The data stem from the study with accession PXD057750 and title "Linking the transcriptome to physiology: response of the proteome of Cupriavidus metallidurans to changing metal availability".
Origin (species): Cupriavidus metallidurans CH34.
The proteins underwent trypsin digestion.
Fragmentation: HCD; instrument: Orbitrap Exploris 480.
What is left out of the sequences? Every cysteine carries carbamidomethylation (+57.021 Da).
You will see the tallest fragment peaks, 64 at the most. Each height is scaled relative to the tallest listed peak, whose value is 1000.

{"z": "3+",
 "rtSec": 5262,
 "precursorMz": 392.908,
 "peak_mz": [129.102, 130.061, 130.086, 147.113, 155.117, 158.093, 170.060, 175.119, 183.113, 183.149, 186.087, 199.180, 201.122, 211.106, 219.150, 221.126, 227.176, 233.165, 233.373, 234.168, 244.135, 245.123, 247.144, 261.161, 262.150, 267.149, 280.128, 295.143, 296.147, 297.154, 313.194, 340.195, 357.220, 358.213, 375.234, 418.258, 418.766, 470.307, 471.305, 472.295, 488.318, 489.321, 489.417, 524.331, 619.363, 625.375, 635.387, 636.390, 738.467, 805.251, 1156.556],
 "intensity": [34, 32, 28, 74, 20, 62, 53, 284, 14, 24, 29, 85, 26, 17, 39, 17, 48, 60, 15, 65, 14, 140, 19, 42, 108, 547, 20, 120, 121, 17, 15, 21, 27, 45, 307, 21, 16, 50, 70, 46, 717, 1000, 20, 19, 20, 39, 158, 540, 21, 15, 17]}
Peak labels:
175.119: y1
524.331: y4
625.375: y5
313.194: y5²⁺
738.467: y6
418.258: y7²⁺
227.176: b2
158.093: y1-NH3
635.387: b6-H2O
199.180: a2
Likeliest peptide: IIDPLTHLVR
Match confidence: 90%
Modified residues: none
Formula: C54H93N15O14
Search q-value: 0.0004
Measured neutral mass: 1175.702 Da
Residues whose order the peaks leave open: H7-V9